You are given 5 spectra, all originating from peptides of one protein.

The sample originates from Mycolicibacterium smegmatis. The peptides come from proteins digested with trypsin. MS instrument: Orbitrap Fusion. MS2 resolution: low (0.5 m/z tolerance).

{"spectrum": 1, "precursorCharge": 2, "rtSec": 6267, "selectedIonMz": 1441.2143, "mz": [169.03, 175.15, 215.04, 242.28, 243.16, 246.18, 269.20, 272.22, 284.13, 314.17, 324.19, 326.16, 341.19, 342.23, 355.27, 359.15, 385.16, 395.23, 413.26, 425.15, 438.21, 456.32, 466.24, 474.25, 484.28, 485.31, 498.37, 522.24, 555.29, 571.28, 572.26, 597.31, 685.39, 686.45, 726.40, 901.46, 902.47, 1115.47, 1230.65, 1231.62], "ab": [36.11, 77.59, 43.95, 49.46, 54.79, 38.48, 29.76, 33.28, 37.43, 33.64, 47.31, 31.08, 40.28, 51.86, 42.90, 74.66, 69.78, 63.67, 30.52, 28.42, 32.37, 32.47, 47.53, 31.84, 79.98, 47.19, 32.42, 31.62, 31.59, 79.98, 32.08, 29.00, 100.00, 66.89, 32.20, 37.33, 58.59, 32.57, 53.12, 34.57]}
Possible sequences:
- ELVAALQETGWDPAAVDTITDNPDIAR	0.99
Peak labels: 175.15 y1, 246.18 y2, 359.15 y3, 474.25 y4, 571.28 y5, 685.39 y6, 901.46 y8, 1115.47 y10, 1230.65 y11, 243.16 b2, 342.23 b3, 413.26 b4, 484.28 b5, 597.31 b6, 341.19 y3-H2O, 324.19 b3-H2O, 395.23 b4-H2O, 466.24 b5-H2O, 215.04 a2, 314.17 a3, 456.32 a5 or y4-H2O, 572.26 y5 isotope, 1231.62 y11 isotope

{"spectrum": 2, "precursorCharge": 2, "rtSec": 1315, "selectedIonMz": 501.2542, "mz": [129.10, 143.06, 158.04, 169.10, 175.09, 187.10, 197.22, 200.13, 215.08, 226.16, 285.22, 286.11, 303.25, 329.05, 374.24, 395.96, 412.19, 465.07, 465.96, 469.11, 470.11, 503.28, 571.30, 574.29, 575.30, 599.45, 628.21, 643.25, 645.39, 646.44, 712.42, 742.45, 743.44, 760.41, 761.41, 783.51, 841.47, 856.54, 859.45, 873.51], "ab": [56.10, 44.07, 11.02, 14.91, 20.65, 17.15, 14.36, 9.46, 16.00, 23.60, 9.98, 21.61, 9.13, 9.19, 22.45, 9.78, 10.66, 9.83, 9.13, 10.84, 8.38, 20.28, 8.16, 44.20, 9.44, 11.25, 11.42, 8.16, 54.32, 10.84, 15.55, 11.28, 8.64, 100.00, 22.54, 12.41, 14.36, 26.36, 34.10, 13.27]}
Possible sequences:
- AAVDAAEAGAR	0.99
Peak labels: 175.09 y1, 303.25 y3, 374.24 y4, 503.28 y5, 574.29 y6, 645.39 y7, 760.41 y8, 859.45 y9, 143.06 b2, 628.21 b7, 285.22 y3-H2O, 841.47 y9-H2O, 575.30 y6 isotope, 646.44 y7 isotope, 761.41 y8 isotope

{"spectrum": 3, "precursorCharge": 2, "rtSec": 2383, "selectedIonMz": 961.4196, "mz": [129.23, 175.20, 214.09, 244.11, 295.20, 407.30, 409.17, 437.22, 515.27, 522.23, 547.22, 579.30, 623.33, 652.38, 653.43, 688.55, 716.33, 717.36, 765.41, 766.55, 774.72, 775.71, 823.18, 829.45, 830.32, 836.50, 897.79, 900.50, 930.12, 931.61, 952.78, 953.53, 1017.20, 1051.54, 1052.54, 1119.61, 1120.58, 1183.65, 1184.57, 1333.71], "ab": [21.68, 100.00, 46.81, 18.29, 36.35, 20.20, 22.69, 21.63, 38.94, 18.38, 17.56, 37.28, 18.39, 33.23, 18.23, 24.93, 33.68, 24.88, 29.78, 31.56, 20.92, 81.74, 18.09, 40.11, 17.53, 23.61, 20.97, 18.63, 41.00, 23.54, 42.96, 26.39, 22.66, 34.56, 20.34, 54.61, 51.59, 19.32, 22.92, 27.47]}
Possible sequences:
- FM[+15.9949]NESNPWALHGM[+15.9949]AER	0.99
Peak labels: 175.20 y1, 522.23 y4, 579.30 y5, 716.33 y6, 829.45 y7, 900.50 y8, 1183.65 y10, 295.20 b2, 409.17 b3, 836.50 b7, 952.78 p-H2O^2, 830.32 y7 isotope

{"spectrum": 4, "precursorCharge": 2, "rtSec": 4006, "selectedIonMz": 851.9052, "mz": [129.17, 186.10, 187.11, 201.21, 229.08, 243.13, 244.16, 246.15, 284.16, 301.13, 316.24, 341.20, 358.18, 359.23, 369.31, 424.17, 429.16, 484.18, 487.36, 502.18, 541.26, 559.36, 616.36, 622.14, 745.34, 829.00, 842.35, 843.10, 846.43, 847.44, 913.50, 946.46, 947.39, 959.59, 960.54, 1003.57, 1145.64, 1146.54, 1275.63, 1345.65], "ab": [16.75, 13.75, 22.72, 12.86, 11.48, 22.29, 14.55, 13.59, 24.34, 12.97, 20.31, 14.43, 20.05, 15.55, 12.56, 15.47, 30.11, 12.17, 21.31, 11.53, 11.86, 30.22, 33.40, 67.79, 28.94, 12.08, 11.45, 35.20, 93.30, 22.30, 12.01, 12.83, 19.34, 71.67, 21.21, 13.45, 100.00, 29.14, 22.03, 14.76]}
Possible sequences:
- GGQDAEWLTEEQLAR	0.99
Peak labels: 246.15 y2, 359.23 y3, 487.36 y4, 616.36 y5, 745.34 y6, 846.43 y7, 959.59 y8, 1145.64 y9, 1345.65 y11, 243.13 b3, 358.18 b4, 429.16 b5, 229.08 y2-NH3, 541.26 b6-NH3, 341.20 y3-H2O or b4-NH3, 843.10 p-H2O^2, 847.44 y7 isotope, 960.54 y8 isotope, 1146.54 y9 isotope

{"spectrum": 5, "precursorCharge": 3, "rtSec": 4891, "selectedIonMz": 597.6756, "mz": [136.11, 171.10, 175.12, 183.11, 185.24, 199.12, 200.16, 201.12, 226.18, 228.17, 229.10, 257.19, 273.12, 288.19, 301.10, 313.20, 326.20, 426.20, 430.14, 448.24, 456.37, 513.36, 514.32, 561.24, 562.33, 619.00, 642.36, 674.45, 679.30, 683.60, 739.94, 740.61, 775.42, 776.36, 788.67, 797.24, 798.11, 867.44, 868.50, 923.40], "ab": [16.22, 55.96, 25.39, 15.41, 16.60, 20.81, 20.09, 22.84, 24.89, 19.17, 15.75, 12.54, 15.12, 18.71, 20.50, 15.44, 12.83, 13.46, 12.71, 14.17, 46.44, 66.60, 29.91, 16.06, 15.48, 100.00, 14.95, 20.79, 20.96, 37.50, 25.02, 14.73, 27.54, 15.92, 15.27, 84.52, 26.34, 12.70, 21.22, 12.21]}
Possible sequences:
- VVNLEPIDLAELGRPR	0.99
Peak labels: 175.12 y1, 456.37 y8^2, 513.36 y9^2, 619.00 y11^2, 683.60 y12^2, 739.94 y13^2, 797.24 y14^2, 199.12 b2, 313.20 b3, 426.20 b4, 171.10 a2

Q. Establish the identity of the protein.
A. Cobaltochelatase, CobN subunit (cobN, A0QZ17).

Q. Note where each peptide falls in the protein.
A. GGQDAEWLTEEQLAR (412-426), AAVDAAEAGAR (732-742), ELVAALQETGWDPAAVDTITDNPDIAR (743-769), VVNLEPIDLAELGRPR (899-914), FMNESNPWALHGMAER (1162-1177).

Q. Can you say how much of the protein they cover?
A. Coverage by residue: 85 of 1211 (7%).